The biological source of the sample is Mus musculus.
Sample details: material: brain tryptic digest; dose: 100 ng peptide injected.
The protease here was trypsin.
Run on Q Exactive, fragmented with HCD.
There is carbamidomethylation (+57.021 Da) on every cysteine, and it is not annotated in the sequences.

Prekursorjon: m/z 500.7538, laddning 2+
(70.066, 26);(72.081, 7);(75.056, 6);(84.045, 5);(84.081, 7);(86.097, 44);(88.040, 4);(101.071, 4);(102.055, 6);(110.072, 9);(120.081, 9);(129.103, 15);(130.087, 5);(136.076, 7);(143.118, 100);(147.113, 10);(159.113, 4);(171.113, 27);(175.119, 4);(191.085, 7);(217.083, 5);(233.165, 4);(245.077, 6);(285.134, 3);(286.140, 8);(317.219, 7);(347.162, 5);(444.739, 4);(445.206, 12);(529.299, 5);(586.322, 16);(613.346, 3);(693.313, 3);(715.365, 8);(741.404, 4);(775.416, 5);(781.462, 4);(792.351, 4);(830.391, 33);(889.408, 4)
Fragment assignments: 147.113 = y1 +K, 317.219 = y3 +GL, 529.299 = y5 +PD, 586.322 = y6 +G, 715.365 = y7 +E, 830.391 = y8 +D, 171.113 = b2 +GI, 286.140 = b3 +D, 129.103 = y1-H2O, 130.087 = y1-NH3, 143.118 = a2, 217.083 = internal DE-CO, 245.077 = internal DE, 70.066 = P immonium, 84.045 = E-H2O immonium, 84.081 = K-NH3 immonium, 86.097 = L/I immonium, 88.040 = D immonium, 102.055 = E immonium
Proposed peptide: GIDEGPDGLK
Assignment confidence: firm, 99%
Chemical formula: C42H69N11O17; Matched intensity: 75%; Cleavages seen: 6 of 9; Protein's organism: Mus musculus